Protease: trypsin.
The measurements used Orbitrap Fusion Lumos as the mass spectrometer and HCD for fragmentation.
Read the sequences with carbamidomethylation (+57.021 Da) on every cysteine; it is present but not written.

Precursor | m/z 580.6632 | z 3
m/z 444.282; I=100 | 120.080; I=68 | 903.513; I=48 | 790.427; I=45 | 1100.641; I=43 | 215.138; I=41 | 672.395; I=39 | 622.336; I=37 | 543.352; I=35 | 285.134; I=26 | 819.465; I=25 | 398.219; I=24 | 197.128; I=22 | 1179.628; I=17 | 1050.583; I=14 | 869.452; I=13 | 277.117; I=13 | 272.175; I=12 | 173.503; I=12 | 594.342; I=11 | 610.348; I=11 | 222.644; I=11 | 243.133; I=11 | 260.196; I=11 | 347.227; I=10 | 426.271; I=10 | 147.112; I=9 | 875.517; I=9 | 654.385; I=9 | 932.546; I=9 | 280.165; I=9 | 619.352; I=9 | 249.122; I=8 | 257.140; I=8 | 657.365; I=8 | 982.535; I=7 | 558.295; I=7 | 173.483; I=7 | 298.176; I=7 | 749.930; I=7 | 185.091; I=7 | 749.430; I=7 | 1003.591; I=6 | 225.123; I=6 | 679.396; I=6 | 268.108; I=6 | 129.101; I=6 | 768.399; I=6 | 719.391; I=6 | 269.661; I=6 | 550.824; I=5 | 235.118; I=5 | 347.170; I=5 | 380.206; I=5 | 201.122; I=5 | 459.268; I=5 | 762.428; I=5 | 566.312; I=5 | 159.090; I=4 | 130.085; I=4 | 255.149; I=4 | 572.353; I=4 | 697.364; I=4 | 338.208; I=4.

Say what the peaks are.
mz,ion
120.080,immonium F
129.101,y1-H2O
130.085,y1-NH3
147.112,y1
185.091,internal PS
197.128,internal VP
201.122,internal SL
215.138,a2
222.644,y4++
225.123,b2-H2O
235.118,internal HP
243.133,b2
249.122,internal FE-CO
257.140,internal FH-CO
260.196,y2
272.175,y5++
277.117,internal FE
280.165,internal PSL-H2O
285.134,internal FH
298.176,internal PSL
338.208,b3-H2O
347.227,y3
398.219,internal LFH
426.271,y4-H2O
444.282,y4
543.352,y5
550.824,y10++
558.295,internal PALFE
610.348,y11-H2O++
619.352,y11++
622.336,b5-H2O
654.385,y6-H2O
657.365,internal PALFEV
672.395,y6
719.391,b6-H2O
749.430,y13++
749.930,y13++ isotope
790.427,b7-H2O
819.465,y7
903.513,b8-H2O
932.546,y8
1003.591,y9
1050.583,b9-H2O
1100.641,y10
1179.628,b10-H2O

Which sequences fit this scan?
ELLFHPALFEVPSLK (0.99)